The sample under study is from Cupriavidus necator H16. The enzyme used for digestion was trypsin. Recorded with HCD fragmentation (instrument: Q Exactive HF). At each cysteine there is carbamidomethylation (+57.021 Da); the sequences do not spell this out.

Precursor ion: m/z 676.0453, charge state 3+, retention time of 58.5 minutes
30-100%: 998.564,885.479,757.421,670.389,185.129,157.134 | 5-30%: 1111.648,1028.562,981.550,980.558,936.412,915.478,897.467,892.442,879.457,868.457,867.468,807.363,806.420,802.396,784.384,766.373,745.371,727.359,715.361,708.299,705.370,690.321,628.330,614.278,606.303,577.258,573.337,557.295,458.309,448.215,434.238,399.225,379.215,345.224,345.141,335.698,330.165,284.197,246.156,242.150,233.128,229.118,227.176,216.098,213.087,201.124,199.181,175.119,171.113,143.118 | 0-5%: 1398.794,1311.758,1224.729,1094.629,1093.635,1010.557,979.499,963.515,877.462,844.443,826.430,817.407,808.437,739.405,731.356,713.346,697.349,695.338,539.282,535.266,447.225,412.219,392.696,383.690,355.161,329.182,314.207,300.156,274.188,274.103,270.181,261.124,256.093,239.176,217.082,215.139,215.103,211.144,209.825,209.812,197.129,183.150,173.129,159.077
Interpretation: ALVDSAASSLLLQSPDIAVR
Estimated probability: 99%
Theoretical neutral mass: 2025.1106 Da
Precursor mass error: +1.7 ppm
Share of listed intensity explained: 76%
Bonds covered: 17 of 19
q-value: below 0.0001
From protein: ABC-type transporter, permease component (urtB, Q0KCQ4)
Residues: 117-136
Taxon: Cupriavidus necator
Precursor neutral mass: 2025.114 Da
Stretches of unproven order: A1-L2, S5-A6
Ions assigned:
| m/z | ion |
|---|---|
| 175.119 | y1 |
| 274.188 | y2 |
| 345.224 | y3 |
| 458.309 | y4 |
| 573.337 | y5 |
| 670.389 | y6 |
| 335.698 | y6^2 |
| 757.421 | y7 |
| 379.215 | y7^2 |
| 885.479 | y8 |
| 998.564 | y9 |
| 1111.648 | y10 |
| 1224.729 | y11 |
| 1311.758 | y12 |
| 1398.794 | y13 |
| 185.129 | b2 |
| 284.197 | b3 |
| 399.225 | b4 |
| 557.295 | b6 |
| 628.330 | b7 |
| 715.361 | b8 |
| 802.396 | b9 |
| 915.478 | b10 |
| 1028.562 | b11 |
| 739.405 | y7-18 |
| 867.468 | y8-18 |
| 868.457 | y8-17 |
| 434.238 | y8-18^2 |
| 980.558 | y9-18 |
| 1093.635 | y10-18 |
| 1094.629 | y10-17 |
| 539.282 | b6-18 |
| 697.349 | b8-18 |
| 784.384 | b9-18 |
| 897.467 | b10-18 |
| 1010.557 | b11-18 |
| 157.134 | a2 |
| 159.077 | int SA |
| 173.129 | int SL-28 |
| 199.181 | int LL-28 |
| 201.124 | int SL |
| 213.087 | int PD |
| 215.103 | int VD |
| 216.098 | int QS |
| 227.176 | int LL |
| 229.118 | int DI |
| 242.150 | int LQ |
| 256.093 | int DSA-18 |
| 274.103 | int DSA |
| 300.156 | int DIA |
| 314.207 | int SLL |
| 329.182 | int LQS |
| 345.141 | int DSAA |
Apparently also in the isolation window: VAVEFALDEATATVACTVR, charge 3, m/z 675.01; its peaks: b2 171.113, b3 270.181, y4 535.266, y5 606.303, y6 705.370, y7 806.420, y8 877.462